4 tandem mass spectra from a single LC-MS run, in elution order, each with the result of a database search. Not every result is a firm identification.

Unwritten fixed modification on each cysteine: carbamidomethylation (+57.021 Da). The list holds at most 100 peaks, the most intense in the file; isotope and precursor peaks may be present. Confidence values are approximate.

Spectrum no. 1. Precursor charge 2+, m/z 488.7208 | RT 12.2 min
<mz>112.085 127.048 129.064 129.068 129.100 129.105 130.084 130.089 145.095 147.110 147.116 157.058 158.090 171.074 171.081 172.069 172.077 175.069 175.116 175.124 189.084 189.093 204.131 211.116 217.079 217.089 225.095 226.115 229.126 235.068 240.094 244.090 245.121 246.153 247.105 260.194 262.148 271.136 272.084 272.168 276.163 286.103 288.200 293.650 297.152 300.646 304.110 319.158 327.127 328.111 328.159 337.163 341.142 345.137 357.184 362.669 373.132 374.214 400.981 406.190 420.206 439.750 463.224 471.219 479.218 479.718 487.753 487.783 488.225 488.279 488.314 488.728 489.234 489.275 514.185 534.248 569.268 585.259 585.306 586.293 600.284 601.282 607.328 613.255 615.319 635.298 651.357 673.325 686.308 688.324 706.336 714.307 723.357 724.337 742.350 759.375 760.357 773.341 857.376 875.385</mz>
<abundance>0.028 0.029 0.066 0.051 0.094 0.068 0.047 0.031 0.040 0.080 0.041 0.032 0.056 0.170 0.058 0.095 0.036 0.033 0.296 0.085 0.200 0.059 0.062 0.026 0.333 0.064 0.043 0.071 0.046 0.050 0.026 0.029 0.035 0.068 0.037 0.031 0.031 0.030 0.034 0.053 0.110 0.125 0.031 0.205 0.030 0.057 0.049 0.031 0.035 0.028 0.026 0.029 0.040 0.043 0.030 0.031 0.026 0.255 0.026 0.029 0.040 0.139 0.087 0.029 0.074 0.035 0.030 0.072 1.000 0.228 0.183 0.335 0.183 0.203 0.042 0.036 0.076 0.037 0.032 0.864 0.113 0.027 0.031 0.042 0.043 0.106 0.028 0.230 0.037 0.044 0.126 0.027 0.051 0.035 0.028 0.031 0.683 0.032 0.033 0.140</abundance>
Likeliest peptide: TDSSPN[Deamidated]QAR
Conf.: 0.90
Competing matches: TDSSPNQ[Deamidated]AR [0.05]
Calculated mass: 975.4258 Da | Source protein: Polypyrimidine tract-binding protein 1 (PTBP1, P26599) | Organism: Homo sapiens | Residues whose order the peaks leave open: none
What each peak is (first sequence): {"175.116": "y1", "246.153": "y2", "374.214": "y3", "245.121": "y4 2+", "586.293": "y5", "293.650": "y5 2+", "673.325": "y6", "337.163": "y6 2+", "760.357": "y7", "875.385": "y8", "217.079": "b2", "304.110": "b3", "158.090": "y1-NH3", "229.126": "y2-NH3", "357.184": "y3-NH3", "569.268": "y5-NH3", "328.159": "y6-H2O 2+", "742.350": "y7-H2O", "857.376": "y8-H2O", "286.103": "b3-H2O", "373.132": "b4-H2O", "189.084": "a2", "157.058": "internal SS-H2O", "175.069": "internal SS", "244.090": "internal N[Deamidated]Q", "341.142": "internal PN[Deamidated]Q", "112.085": "imm. R-NH3"}

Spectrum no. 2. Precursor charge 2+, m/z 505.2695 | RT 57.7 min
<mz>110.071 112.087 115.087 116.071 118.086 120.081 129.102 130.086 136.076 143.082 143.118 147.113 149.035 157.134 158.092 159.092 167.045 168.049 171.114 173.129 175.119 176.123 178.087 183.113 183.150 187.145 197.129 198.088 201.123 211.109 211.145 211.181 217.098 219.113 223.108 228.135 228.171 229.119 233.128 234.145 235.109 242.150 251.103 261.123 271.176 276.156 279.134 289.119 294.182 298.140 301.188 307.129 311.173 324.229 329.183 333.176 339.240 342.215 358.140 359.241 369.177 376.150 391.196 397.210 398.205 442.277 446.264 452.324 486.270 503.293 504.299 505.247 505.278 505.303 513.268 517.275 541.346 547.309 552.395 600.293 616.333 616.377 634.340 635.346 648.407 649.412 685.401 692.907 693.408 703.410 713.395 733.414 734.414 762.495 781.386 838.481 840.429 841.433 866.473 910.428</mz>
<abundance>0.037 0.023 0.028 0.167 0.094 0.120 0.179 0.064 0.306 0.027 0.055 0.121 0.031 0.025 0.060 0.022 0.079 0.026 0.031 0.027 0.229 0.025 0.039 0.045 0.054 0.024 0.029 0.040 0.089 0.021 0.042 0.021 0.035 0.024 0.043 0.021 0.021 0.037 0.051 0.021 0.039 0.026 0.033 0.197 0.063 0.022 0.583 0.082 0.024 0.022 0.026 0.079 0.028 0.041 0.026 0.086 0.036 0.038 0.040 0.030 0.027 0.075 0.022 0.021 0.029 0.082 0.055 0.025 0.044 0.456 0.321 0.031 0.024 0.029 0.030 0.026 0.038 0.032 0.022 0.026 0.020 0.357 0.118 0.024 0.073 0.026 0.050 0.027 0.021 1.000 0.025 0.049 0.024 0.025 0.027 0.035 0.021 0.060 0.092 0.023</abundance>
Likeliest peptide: [Acetyl]-TYSLGSALR
Conf.: 0.99
Calculated mass: 1008.5240 Da | Source protein: Vimentin (VIM, P08670) | Organism: Homo sapiens | Residues whose order the peaks leave open: G5-S6, A7-L8
What each peak is: {"175.119": "y1", "359.241": "y3", "503.293": "y5", "616.377": "y6", "703.410": "y7", "866.473": "y8", "307.129": "b2", "158.092": "y1-NH3", "271.176": "y2-NH3", "342.215": "y3-NH3", "486.270": "y5-NH3", "685.401": "y7-H2O", "289.119": "b2-H2O", "376.150": "b3-H2O", "116.071": "a1", "279.134": "a2", "143.118": "internal LG-CO", "171.114": "internal LG", "173.129": "internal SL-CO", "183.113": "internal SL-H2O", "201.123": "internal SL", "223.108": "internal YS-CO", "251.103": "internal YS", "329.183": "internal LGSA", "112.087": "imm. R-NH3", "136.076": "imm. Y", "176.123": "y1 M+1", "504.299": "y5 M+1", "505.303": "y5 M+2"}

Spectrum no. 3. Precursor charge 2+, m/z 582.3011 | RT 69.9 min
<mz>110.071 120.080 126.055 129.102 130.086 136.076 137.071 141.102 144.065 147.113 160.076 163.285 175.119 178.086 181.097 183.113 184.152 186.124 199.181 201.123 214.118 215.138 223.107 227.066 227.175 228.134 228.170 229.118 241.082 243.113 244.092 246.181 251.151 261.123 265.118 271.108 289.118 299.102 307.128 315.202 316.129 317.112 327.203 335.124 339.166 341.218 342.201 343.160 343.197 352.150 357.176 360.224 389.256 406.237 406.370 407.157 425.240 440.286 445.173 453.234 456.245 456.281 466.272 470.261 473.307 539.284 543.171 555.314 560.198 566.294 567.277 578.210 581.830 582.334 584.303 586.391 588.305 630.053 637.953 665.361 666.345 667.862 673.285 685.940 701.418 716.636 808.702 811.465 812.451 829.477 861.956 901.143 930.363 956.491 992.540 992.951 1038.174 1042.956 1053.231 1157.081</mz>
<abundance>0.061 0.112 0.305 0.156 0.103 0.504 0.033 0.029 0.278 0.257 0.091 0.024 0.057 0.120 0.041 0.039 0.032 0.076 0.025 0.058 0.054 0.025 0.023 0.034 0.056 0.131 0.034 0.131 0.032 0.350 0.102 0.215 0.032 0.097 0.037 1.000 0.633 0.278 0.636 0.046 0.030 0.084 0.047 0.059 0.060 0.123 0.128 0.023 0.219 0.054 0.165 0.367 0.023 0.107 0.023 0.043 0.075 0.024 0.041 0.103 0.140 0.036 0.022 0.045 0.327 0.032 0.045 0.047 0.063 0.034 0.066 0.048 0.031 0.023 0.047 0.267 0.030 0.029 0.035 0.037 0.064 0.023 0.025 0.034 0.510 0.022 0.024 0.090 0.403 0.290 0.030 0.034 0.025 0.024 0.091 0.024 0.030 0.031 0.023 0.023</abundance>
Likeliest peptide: [Acetyl]-EYQDLLNVK
Conf.: 0.99
Calculated mass: 1162.5870 Da | Residues whose order the peaks leave open: none
What each peak is: {"147.113": "y1", "246.181": "y2", "360.224": "y3", "473.307": "y4", "586.391": "y5", "701.418": "y6", "829.477": "y7", "992.540": "y8", "335.124": "b2", "578.210": "b4", "129.102": "y1-H2O", "130.086": "y1-NH3", "228.170": "y2-H2O", "343.197": "y3-NH3", "456.281": "y4-NH3", "811.465": "y7-H2O", "812.451": "y7-NH3", "406.237": "y7-H2O 2+", "317.112": "b2-H2O", "445.173": "b3-H2O", "560.198": "b4-H2O", "673.285": "b5-H2O", "144.065": "a1", "307.128": "a2", "186.124": "internal NV-CO", "199.181": "internal LL-CO", "201.123": "internal DL-CO", "214.118": "internal NV", "227.175": "internal LL", "228.134": "internal LN", "229.118": "internal DL", "244.092": "internal QD", "327.203": "internal LNV", "341.218": "internal LLN", "342.201": "internal DLL", "357.176": "internal QDL", "407.157": "internal YQD", "440.286": "internal LLNV", "456.245": "internal DLLN", "470.261": "internal QDLL", "136.076": "imm. Y"}

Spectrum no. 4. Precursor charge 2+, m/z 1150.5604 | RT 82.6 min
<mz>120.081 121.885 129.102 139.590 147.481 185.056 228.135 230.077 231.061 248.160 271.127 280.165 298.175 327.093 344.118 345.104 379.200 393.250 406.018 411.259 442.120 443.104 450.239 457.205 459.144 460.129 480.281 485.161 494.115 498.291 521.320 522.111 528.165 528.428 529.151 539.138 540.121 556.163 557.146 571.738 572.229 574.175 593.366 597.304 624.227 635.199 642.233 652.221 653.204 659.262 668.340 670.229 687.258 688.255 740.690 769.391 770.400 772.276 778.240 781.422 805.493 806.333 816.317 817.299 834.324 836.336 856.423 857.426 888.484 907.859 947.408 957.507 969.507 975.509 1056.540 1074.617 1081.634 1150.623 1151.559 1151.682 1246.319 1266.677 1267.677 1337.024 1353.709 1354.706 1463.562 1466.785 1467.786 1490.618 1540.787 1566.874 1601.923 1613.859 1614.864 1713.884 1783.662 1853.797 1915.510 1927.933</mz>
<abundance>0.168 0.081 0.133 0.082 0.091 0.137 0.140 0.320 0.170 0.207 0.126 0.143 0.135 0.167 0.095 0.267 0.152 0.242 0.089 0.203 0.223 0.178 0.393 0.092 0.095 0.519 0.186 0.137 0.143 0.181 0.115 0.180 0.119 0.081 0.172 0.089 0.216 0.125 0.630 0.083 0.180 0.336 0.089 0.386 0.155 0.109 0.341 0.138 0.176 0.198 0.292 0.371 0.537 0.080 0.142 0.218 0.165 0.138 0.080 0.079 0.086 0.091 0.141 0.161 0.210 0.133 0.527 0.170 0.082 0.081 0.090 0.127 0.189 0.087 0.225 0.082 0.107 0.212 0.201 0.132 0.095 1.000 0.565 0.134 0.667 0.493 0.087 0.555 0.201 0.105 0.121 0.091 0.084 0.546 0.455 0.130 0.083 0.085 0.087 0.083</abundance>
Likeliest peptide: N[Deamidated]DNDNIFLSPLSISTAFAMTK
Conf.: 0.55
Competing matches: NDN[Deamidated]DNIFLSPLSISTAFAMTK [0.40]
Source protein: Antithrombin-III (SERPINC1, P01008) | Organism: Homo sapiens
What each peak is (first sequence): {"248.160": "y2", "379.200": "y3", "450.239": "y4", "597.304": "y5", "668.340": "y6", "769.391": "y7", "856.423": "y8", "969.507": "y9", "1056.540": "y10", "1266.677": "y12", "1353.709": "y13", "1466.785": "y14", "1613.859": "y15", "231.061": "b2", "345.104": "b3", "460.129": "b4", "574.175": "b5", "687.258": "b6", "834.324": "b7", "947.408": "b8", "129.102": "y1-H2O", "327.093": "b3-H2O", "442.120": "b4-H2O", "443.104": "b4-NH3", "556.163": "b5-H2O", "557.146": "b5-NH3", "670.229": "b6-NH3", "816.317": "b7-H2O", "817.299": "b7-NH3", "659.262": "a6", "806.333": "a7", "228.135": "internal NI", "230.077": "internal DN", "280.165": "internal LSP-H2O", "298.175": "internal LSP", "344.118": "internal NDN", "411.259": "internal LSPL", "457.205": "internal NDNI", "459.144": "internal DNDN", "498.291": "internal PLSIS", "120.081": "imm. F", "688.255": "b6 M+1", "770.400": "y7 M+1", "857.426": "y8 M+1", "1267.677": "y12 M+1", "1354.706": "y13 M+1", "1467.786": "y14 M+1", "1614.864": "y15 M+1"}

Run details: The material is from Homo sapiens. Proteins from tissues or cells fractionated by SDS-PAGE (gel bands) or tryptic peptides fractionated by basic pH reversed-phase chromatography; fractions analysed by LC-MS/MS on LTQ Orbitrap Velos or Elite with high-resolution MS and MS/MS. Experimental condition: clinical group: histologically normal; time: adult; material: testis; extract: SDS-PAGE gel protein fractionation; method: gel fractionation, LTQ Orbitrap Elite; fraction: 13. Peptides were generated by digestion with trypsin. Peptides were fragmented with HCD.